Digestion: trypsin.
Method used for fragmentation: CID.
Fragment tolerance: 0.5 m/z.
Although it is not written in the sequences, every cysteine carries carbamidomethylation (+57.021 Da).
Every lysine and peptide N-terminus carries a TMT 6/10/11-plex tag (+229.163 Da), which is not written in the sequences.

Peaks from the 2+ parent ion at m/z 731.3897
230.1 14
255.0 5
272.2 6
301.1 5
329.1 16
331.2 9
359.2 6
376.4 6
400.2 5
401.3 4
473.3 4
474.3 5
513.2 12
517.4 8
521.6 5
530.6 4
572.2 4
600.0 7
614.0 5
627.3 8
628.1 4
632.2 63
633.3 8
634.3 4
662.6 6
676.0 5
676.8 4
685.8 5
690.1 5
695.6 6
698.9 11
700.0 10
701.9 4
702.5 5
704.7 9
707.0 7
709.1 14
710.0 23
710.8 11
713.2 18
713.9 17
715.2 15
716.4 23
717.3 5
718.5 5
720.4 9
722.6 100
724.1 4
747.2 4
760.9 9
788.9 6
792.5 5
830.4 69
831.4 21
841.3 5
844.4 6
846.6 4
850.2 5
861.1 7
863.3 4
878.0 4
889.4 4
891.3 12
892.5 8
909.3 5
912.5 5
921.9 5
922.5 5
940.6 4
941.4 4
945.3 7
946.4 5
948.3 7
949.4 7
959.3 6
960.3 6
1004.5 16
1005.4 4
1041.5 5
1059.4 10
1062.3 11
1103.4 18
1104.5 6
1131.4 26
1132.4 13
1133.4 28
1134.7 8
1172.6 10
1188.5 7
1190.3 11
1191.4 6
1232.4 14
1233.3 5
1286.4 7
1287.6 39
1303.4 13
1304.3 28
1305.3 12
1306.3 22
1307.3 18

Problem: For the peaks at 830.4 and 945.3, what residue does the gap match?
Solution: The separation is 114.9, consistent with aspartate (D) at residue mass 115.0.

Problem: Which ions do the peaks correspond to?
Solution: 331.2 (b1), 359.2 (y3), 632.2 (b3), 633.3 (b3 isotope), 722.6 (prec-H2O 2+), 830.4 (y7), 831.4 (y7 isotope), 863.3 (a5), 891.3 (b5), 892.5 (b5 isotope), 945.3 (y8), 946.4 (y8 isotope), 1004.5 (b6), 1005.4 (b6 isotope), 1103.4 (b7), 1104.5 (b7 isotope), 1131.4 (y9), 1132.4 (y9 isotope), 1172.6 (b8-H2O), 1287.6 (b9)

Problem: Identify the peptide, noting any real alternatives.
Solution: TWDCVLVSPR
Confidence in the match: firm
Competing matches: none